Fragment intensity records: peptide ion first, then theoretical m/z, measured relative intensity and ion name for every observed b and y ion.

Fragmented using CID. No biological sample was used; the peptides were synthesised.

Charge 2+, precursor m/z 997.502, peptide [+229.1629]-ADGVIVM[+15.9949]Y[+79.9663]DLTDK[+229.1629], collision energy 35
376.276 / 100% [y1]
416.234 / 96% [b2]
1578.769 / 79% [y11]
685.408 / 60% [b5]
705.434 / 52% [y4]
1618.727 / 41% [b12]
784.477 / 40% [b6]
572.324 / 32% [b4]
1289.569 / 30% [b9]
1309.595 / 28% [y8]
473.256 / 25% [b3]
931.512 / 24% [b7]
1210.526 / 21% [y7]
1422.679 / 20% [y9]
820.461 / 16% [y5]
491.303 / 15% [y2]
1063.491 / 13% [y6]
592.350 / 11% [y3]
301.207 / 9% [b1]
1402.653 / 8% [b10]
1503.700 / 7% [b11]
761.377 / 5% [y10 2+]
789.888 / 5% [y11 2+]
1174.542 / 5% [b8]
1693.796 / 5% [y12]
1521.747 / 4% [y10]
532.249 / 3% [y6 2+]
847.401 / 3% [y12 2+]
605.767 / 2% [y7 2+]

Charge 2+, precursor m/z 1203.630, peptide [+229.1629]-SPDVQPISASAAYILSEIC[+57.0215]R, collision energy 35
1650.852 / 100% [y15]
529.282 / 57% [b3]
756.409 / 53% [b5]
1877.979 / 36% [y17]
1282.646 / 26% [y11]
1440.715 / 24% [y13]
1124.615 / 21% [b9]
628.350 / 19% [b4]
1353.683 / 19% [y12]
1053.578 / 17% [b8]
777.392 / 14% [y6]
966.546 / 13% [b7]
1778.911 / 13% [y16]
890.476 / 11% [y7]
641.827 / 10% [y11 2+]
664.308 / 8% [y5]
1629.869 / 7% [b14]
1516.785 / 6% [b13]
448.234 / 5% [y3]
1742.953 / 5% [b15]
677.345 / 4% [y12 2+]
853.462 / 4% [b6]
598.311 / 3% [y10 2+]
939.493 / 3% [y17 2+]
1045.533 / 3% [y19 2+]
1553.799 / 3% [y14]
1959.027 / 3% [b17]
414.255 / 2% [b2]
577.276 / 2% [y4]
1211.647 / 2% [b10]
1993.006 / 2% [y18]
1829.985 / 1% [b16]

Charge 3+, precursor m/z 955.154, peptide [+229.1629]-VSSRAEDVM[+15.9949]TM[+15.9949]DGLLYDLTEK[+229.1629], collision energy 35
933.961 / 100% [b15 2+]
792.366 / 10% [b12 2+]
1280.730 / 8% [y9]
719.450 / 6% [y4]
997.540 / 6% [y6]
1073.579 / 6% [b8]
487.759 / 5% [b7 2+]
834.477 / 4% [y5]
376.276 / 3% [y1]
606.366 / 3% [y3]
877.419 / 3% [b14 2+]
1110.624 / 3% [y7]
505.318 / 2% [y2]
1015.492 / 2% [b16 2+]
1129.548 / 2% [b18 2+]
1220.614 / 2% [b9]
1753.830 / 2% [b14]
734.852 / 1% [b11 2+]
895.941 / 1% [y13 2+]
974.510 / 1% [b7]
1244.593 / 1% [b20 2+]

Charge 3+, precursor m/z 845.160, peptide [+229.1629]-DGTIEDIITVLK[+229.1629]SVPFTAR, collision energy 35
860.420 / 100% [b6]
591.325 / 76% [y5]
972.077 / 70% [b14 2+]
879.027 / 61% [b12 2+]
922.543 / 57% [b13 2+]
777.425 / 46% [y7]
973.504 / 46% [b7]
724.445 / 44% [y11 2+]
837.529 / 37% [y13 2+]
1187.636 / 34% [b9]
1134.683 / 31% [y8]
1095.141 / 30% [y18 2+]
1180.180 / 29% [b18 2+]
1086.588 / 25% [b8]
1247.767 / 25% [y9]
895.043 / 23% [y14 2+]
673.922 / 21% [y10 2+]
745.393 / 20% [b5]
616.350 / 18% [b4]
624.387 / 18% [y9 2+]
690.393 / 17% [y6]
345.197 / 16% [b1]
503.266 / 16% [b3]
959.564 / 15% [y15 2+]
1016.106 / 14% [y16 2+]
780.987 / 11% [y12 2+]
1447.883 / 11% [y11]
1346.836 / 10% [y10]
567.845 / 8% [y8 2+]
1066.630 / 8% [y17 2+]
1144.661 / 8% [b17 2+]
1399.788 / 8% [b11]
1094.137 / 6% [b16 2+]
1286.704 / 6% [b10]
345.700 / 5% [y6 2+]
402.219 / 5% [b2]
347.204 / 3% [y3]
494.272 / 3% [y4]
1020.603 / 3% [b15 2+]
1560.968 / 3% [y12]
1674.052 / 1% [y13]

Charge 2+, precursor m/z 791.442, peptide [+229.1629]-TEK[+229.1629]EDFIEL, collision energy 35
725.895 / 100% [b8 2+]
531.298 / 96% [b5 2+]
661.374 / 53% [b7 2+]
604.832 / 48% [b6 2+]
473.784 / 8% [b4 2+]
460.260 / 4% [b2]
1122.624 / 4% [y7]
1061.588 / 3% [b5]
1321.740 / 3% [b7]
1208.656 / 2% [b6]
1251.667 / 2% [y8]
331.218 / 1% [b1]
946.561 / 1% [b4]

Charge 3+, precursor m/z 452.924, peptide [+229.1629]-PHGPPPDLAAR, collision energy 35
521.303 / 100% [b3]
418.735 / 86% [y8 2+]
309.682 / 85% [b4 2+]
739.410 / 76% [y7]
642.357 / 69% [y6]
464.282 / 61% [b2]
261.155 / 35% [b3 2+]
370.208 / 35% [y7 2+]
430.277 / 23% [y4]
232.645 / 17% [b2 2+]
520.790 / 12% [b8 2+]
545.304 / 10% [y5]
358.208 / 7% [b5 2+]
618.356 / 7% [b4]
321.682 / 5% [y6 2+]
406.734 / 5% [b6 2+]
836.462 / 5% [y8]
317.193 / 4% [y3]
556.309 / 4% [b9 2+]
175.119 / 2% [y1]
591.827 / 2% [b10 2+]
893.484 / 2% [y9]
246.156 / 1% [y2]

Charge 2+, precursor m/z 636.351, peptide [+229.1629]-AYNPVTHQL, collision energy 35
570.804 / 100% [b8 2+]
875.482 / 32% [b6]
774.435 / 28% [b5]
498.267 / 24% [y4]
506.774 / 19% [b7 2+]
578.314 / 13% [b3]
397.219 / 9% [y3]
1012.541 / 8% [b7]
694.388 / 4% [y6]
260.160 / 3% [y2]
249.637 / 2% [y4 2+]
464.271 / 2% [b2]
675.366 / 2% [b4]
301.207 / 1% [b1]

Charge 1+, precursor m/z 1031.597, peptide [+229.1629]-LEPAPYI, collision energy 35
472.297 / 100% [b2]
640.387 / 83% [b4]
900.503 / 70% [b6]
569.350 / 17% [b3]
560.308 / 15% [y5]
343.254 / 14% [b1]
392.218 / 9% [y3]
689.350 / 9% [y6]
737.440 / 4% [b5]
463.255 / 3% [y4]

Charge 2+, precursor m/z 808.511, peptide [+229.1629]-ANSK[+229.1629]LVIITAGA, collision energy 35
649.434 / 100% [b8 2+]
592.892 / 88% [b7 2+]
699.958 / 76% [b9 2+]
763.987 / 53% [b11 2+]
735.476 / 38% [b10 2+]
536.350 / 31% [b6 2+]
1071.693 / 7% [b6]
1184.777 / 7% [b7]
644.398 / 4% [y7]
1297.861 / 4% [b8]
301.207 / 3% [b1]
972.624 / 3% [b5]
415.250 / 1% [b2]
432.245 / 1% [y5]
545.329 / 1% [y6]
658.411 / 1% [y11 2+]
859.540 / 1% [b4]
1315.815 / 1% [y11]

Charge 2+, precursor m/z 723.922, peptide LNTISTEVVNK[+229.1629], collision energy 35
589.387 / 100% [y3]
490.319 / 95% [y2]
1005.578 / 79% [y7]
688.456 / 64% [y4]
376.276 / 39% [y1]
918.546 / 29% [y6]
817.498 / 26% [y5]
957.525 / 22% [b9]
858.457 / 19% [b8]
610.358 / 18% [y9 2+]
1071.568 / 14% [b10]
329.182 / 13% [b3]
529.298 / 9% [b5]
1118.662 / 9% [y8]
630.346 / 8% [b6]
759.388 / 8% [b7]
442.266 / 7% [b4]
559.835 / 7% [y8 2+]
667.380 / 7% [y10 2+]
1219.710 / 5% [y9]
503.293 / 3% [y7 2+]
228.134 / 2% [b2]

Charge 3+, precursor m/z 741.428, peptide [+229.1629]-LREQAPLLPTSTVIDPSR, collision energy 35
932.541 / 100% [b15 2+]
359.204 / 38% [y3]
575.861 / 29% [b8 2+]
1072.563 / 22% [y10]
1150.715 / 18% [b8]
519.319 / 17% [b7 2+]
818.485 / 8% [b13 2+]
587.315 / 7% [y5]
874.463 / 7% [y8]
1037.630 / 6% [b7]
536.785 / 5% [y10 2+]
768.951 / 5% [b12 2+]
462.777 / 4% [b6 2+]
686.383 / 4% [y6]
827.494 / 4% [b5]
674.911 / 3% [b10 2+]
718.427 / 3% [b11 2+]
787.431 / 3% [y7]
975.511 / 3% [y9]
474.231 / 2% [y4]
624.387 / 2% [b9 2+]
924.546 / 2% [b6]
378.732 / 1% [b4 2+]
414.250 / 1% [b5 2+]
593.327 / 1% [y11 2+]
698.396 / 1% [y13 2+]
1185.647 / 1% [y11]

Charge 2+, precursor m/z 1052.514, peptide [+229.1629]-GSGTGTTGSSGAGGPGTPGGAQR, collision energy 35
585.310 / 100% [y6]
1519.719 / 78% [b17]
954.475 / 50% [y11]
1264.597 / 47% [b14]
840.432 / 45% [y9]
1313.619 / 45% [y16]
1150.554 / 38% [b12]
1082.534 / 26% [y13]
1207.575 / 26% [b13]
1414.667 / 25% [y17]
1025.512 / 24% [y12]
1730.805 / 24% [y21]
897.454 / 23% [y10]
1169.566 / 23% [y14]
935.463 / 21% [b9]
791.410 / 20% [b7]
690.362 / 19% [b6]
1572.736 / 18% [y19]
1022.495 / 16% [b10]
1418.671 / 16% [b16]
532.293 / 15% [b4]
431.236 / 13% [y4]
848.431 / 13% [b8]
1079.517 / 12% [b11]
374.215 / 11% [y3]
589.314 / 11% [b5]
1256.598 / 11% [y15]
1929.910 / 10% [b22]
686.358 / 9% [y7]
1515.715 / 9% [y18]
1673.784 / 9% [y20]
1801.851 / 7% [b21]
488.258 / 6% [y5]
743.379 / 6% [y8]
1817.837 / 6% [y22]
1361.649 / 3% [b15]
837.396 / 2% [y20 2+]
303.178 / 1% [y2]
1616.771 / 1% [b18]

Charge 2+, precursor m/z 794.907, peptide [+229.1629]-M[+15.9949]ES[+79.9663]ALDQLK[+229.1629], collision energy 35
617.418 / 100% [y3]
972.395 / 53% [b6]
376.276 / 50% [y1]
916.567 / 43% [y6]
732.445 / 42% [y4]
489.360 / 20% [y2]
377.206 / 17% [b1]
506.248 / 15% [b2]
857.368 / 15% [b5]
1213.537 / 15% [b8]
673.247 / 12% [b3]
845.529 / 11% [y5]
1083.565 / 11% [y7]
1100.453 / 5% [b7]
458.787 / 4% [y6 2+]
1212.607 / 4% [y8]
542.286 / 2% [y7 2+]
606.807 / 2% [y8 2+]
423.268 / 1% [y5 2+]
744.284 / 1% [b4]